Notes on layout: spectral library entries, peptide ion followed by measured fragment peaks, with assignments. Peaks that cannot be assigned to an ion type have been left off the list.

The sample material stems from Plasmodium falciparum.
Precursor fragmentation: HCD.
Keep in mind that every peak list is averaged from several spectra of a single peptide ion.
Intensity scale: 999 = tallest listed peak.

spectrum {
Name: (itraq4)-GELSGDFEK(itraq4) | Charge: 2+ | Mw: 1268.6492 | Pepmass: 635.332
145.108  255 (tag ion)
174.135  70 (a1)
201.123  58 (int LS)
202.129  120 (b1)
291.215  999 (y1)
303.178  252 (a2)
331.174  574 (b2)
402.247  173 (y2-H2O)
416.262  201 (a3)
420.258  239 (y2)
444.258  445 (b3)
503.296  68 (a4)
513.280  173 (b4-H2O)
531.290  148 (b4)
567.326  848 (y3)
588.313  108 (b5)
626.324  247 (parent-H2O²⁺)
682.356  86 (y4)
703.339  615 (b6)
739.376  296 (y5)
826.405  598 (y6)
850.404  88 (b7)
939.491  257 (y7)
979.449  134 (b8)
}
Estimated confidence: 0.99

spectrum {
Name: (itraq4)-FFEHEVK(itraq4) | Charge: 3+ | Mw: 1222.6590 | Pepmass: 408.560
145.108  259 (tag ion)
249.098  87 (int EH-H2O)
267.109  50 (int EH)
274.188  47 (y1-NH3)
291.215  999 (y1)
292.178  86 (b1)
353.178  64 (b4²⁺)
390.284  775 (y2)
402.557  45 (parent-H2O³⁺)
439.246  53 (b2)
501.316  476 (y3-H2O)
519.327  261 (y3)
540.293  191 (a3)
568.289  738 (b3)
677.354  48 (a4)
705.350  46 (b4)
}
Estimated confidence: 0.99

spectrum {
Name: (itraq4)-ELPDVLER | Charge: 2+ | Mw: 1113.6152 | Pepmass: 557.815
145.108  194 (tag ion)
158.092  50 (y1-NH3)
175.119  79 (y1)
185.092  52 (int PD-CO)
213.087  170 (int PD)
246.156  91 (a1)
274.152  108 (b1)
312.156  53 (int PDV)
387.236  288 (b2)
417.246  74 (y3)
516.314  999 (y4)
548.808  93 (parent-H2O²⁺)
554.284  38 (int PDVLE)
599.315  486 (b4)
614.315  58 (y5-NH3)
631.341  146 (y5)
698.384  160 (b5)
711.372  46 (y6-NH3)
728.393  944 (y6)
811.467  45 (b6)
841.478  450 (y7)
}
Estimated confidence: 0.99

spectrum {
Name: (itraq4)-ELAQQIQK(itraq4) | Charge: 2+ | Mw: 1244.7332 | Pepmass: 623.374
101.071  119 (imm Q)
145.109  447 (tag ion)
246.158  338 (a1)
274.153  728 (b1)
291.216  999 (y1)
328.163  77 (int AQQ)
359.243  85 (a2)
387.238  471 (b2)
401.265  200 (y2-H2O)
402.248  397 (y2-NH3)
419.276  454 (y2)
430.280  79 (a3)
458.275  550 (b3)
532.360  466 (y3)
558.342  86 (a4)
586.334  428 (b4)
614.371  150 (parent-H2O²⁺)
614.865  368 (parent-NH3²⁺)
643.393  197 (y4-NH3)
660.419  258 (y4)
714.394  455 (b5)
771.453  219 (y5-NH3)
788.479  263 (y5)
827.479  167 (b6)
859.516  418 (y6)
972.601  343 (y7)
}
Estimated confidence: 0.99

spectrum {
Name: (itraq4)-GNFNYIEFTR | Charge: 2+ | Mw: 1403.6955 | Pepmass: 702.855
136.076  555 (imm Y)
145.109  855 (tag ion)
158.093  252 (y1-NH3)
174.134  308 (a1)
175.119  999 (y1)
202.130  399 (b1)
259.140  268 (y2-NH3)
276.167  166 (y2)
288.179  220 (a2)
316.175  542 (b2)
423.236  567 (y3)
435.249  635 (a3)
463.244  393 (b3)
552.279  333 (y4)
577.285  850 (b4)
665.364  384 (y5)
694.345  525 (parent-NH3²⁺)
712.356  244 (a5)
740.351  608 (b5)
828.428  395 (y6)
853.435  209 (b6)
942.471  481 (y7)
982.478  215 (b7)
1089.539  242 (y8)
1203.581  211 (y9)
}
Estimated confidence: 0.99